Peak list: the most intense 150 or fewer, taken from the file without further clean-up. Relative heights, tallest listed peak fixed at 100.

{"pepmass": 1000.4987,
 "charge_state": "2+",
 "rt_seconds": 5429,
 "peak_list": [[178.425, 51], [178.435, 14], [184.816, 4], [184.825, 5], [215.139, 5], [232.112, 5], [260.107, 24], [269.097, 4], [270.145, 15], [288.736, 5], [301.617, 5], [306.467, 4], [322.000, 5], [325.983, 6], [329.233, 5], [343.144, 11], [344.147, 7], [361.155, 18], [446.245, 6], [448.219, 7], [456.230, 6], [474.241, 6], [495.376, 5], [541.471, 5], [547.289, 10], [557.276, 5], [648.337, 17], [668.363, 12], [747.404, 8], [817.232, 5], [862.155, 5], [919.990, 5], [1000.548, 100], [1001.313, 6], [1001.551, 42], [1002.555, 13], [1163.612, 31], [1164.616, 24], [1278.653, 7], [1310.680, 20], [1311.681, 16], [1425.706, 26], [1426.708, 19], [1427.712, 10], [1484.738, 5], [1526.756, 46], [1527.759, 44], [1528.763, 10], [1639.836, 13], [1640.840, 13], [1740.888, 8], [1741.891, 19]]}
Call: VC[+57.0215]TITDFYPGVVTVDWK
Confidence: almost certain, 99%
Mods: carbamidomethylation on C2 | Formula: C93H138N20O27S | Explained intensity: 53% | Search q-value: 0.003 | Specificity: one end was not made by the enzyme
Fragment matches: 448.22: y3 +DWK; 547.29: y4 +V; 648.34: y5 +T; 747.40: y6 +V; 1163.61: y10; 1310.68: y11 +F; 1425.71: y12 +D; 1526.76: y13 +T; 1639.84: y14 +I; 1740.89: y15 +T; 260.11: b2 +VC[+57.0215]; 361.16: b3 +T; 474.24: b4 +I; 343.14: b3-H2O; 456.23: b4-H2O; 557.28: b5-H2O; 232.11: a2; 446.25: a4; 215.14: internal TI; 1164.62: y10 M+1; 1311.68: y11 M+1; 1426.71: y12 M+1; 1427.71: y12 M+2; 1527.76: y13 M+1; 1528.76: y13 M+2; 1640.84: y14 M+1

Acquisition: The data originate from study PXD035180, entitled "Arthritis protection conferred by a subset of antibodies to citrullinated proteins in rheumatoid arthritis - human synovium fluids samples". The sample was obtained from Homo sapiens. Sample conditions: material: synovial fluid, immunoprecipitated; clinical group: rheumatoid arthritis. Digest: trypsin. The instrument was Orbitrap Fusion Lumos, and the fragmentation method was HCD.